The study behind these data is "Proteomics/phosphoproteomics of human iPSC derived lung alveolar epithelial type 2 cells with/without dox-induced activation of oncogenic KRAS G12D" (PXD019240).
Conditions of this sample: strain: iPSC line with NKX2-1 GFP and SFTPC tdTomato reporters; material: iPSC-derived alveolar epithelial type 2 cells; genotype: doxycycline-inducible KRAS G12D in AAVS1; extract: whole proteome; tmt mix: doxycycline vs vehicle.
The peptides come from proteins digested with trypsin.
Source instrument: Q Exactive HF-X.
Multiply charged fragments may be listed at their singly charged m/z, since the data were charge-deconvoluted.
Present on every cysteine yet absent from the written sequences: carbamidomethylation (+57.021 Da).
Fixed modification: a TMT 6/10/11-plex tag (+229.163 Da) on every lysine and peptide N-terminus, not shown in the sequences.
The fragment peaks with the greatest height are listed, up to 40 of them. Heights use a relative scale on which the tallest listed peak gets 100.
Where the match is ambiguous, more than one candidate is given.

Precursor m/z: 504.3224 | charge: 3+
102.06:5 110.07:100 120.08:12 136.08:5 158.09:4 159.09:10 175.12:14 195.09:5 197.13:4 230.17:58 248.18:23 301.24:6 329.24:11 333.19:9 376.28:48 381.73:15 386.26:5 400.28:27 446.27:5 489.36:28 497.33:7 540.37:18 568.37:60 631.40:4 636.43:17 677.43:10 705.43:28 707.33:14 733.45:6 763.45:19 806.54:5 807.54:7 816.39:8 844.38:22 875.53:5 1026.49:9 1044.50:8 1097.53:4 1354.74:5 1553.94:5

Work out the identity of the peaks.
y1 = 376.28; y2 = 489.36; y3 = 636.43; y5 = 806.54; b1 = 329.24; b2 = 400.28; b3 = 497.33; b4 = 568.37; b5 = 705.43; b6 2+ = 381.73; b7 = 875.53; a1 = 301.24; a4 = 540.37; a5 = 677.43; int(HG) = 195.09; immonium H = 110.07; immonium F = 120.08; cleaved tag = 230.17

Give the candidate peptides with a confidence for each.
VAPAHGLFLK (99%)

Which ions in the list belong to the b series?
b1, b2, b3, b4, b5, b6 and b7.

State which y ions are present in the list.
y1, y2, y3 and y5.

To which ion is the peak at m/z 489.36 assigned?
The identity of the m/z 489.36 peak is y2: the last 2 residues (LK), charge 1+.